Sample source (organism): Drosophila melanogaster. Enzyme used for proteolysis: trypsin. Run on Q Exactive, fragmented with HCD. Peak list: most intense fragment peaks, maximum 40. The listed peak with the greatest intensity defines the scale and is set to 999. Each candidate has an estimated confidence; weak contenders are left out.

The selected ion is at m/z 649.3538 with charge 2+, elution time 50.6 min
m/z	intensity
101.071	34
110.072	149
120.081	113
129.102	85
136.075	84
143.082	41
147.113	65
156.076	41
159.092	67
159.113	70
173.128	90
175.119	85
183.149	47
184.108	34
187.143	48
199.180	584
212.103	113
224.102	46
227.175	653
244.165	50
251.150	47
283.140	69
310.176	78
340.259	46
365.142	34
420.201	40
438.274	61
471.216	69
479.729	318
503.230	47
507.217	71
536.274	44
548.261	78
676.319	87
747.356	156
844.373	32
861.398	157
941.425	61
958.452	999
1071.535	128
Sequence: LIIPNAQQMNR
Estimated confidence: firm, 99%
Next best: none close
Molecular formula: C55H96N18O16S | Monoisotopic mass: 1296.6972 Da | Precursor mass error: -3.2 ppm | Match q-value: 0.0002 | Measured neutral mass: 1296.693 Da | Stretches of unproven order: M9-N10
Annotated peaks: 958.452: y_8+; 227.175: b_2+; 199.180: a_2+; 479.729: y_8++; 861.398: y_7+; 747.356: y_6+; 1071.535: y_9+; 212.103: PN internal; 676.319: y_5+; 175.119: y_1+; 548.261: y_4+; 471.216: y_8-NH3++; 283.140: PNA internal; 438.274: IIPN internal; 941.425: y_8-NH3+; 340.259: b_3+; 536.274: y_9++; 420.201: y_3+; 184.108: PN-CO internal; 101.071: imm Q; 844.373: y_7-NH3+